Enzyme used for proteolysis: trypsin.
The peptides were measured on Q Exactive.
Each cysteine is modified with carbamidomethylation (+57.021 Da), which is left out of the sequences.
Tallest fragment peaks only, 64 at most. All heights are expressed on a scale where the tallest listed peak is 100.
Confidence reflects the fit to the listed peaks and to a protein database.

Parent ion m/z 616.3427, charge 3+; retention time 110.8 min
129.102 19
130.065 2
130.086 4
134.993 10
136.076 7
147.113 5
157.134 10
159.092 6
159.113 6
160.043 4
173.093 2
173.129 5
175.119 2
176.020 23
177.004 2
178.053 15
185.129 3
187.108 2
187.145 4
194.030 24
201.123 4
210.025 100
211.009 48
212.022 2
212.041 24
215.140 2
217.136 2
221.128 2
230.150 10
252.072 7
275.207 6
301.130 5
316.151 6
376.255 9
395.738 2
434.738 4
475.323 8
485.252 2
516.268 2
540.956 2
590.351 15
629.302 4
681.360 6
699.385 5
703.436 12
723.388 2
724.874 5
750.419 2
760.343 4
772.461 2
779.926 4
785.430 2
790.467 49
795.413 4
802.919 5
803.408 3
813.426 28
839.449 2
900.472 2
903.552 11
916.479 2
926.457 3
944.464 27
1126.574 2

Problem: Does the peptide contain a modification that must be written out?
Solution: No.

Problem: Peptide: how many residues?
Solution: 16 residues.

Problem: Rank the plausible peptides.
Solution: AIYHTLNMLSLDVTKK - confident, 99%

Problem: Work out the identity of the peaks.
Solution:
129.102	y1-H2O
130.086	y1-NH3
136.076	imm(Y)
147.113	y1
157.134	a2
185.129	b2
275.207	y2
316.151	internal-SLD
376.255	y3
395.738	y7++
475.323	y4
485.252	b4
590.351	y5
699.385	b6
703.436	y6
750.419	y13++
772.461	y7-H2O
785.430	a7
790.467	y7
795.413	b7-H2O
813.426	b7
903.552	y8
926.457	b8-H2O
944.464	b8
1126.574	b10-H2O

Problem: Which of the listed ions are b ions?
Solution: b2, b4, b6, b7 and b8.

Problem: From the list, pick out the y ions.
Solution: y1, y2, y3, y4, y5, y6, y7, y8 and y13.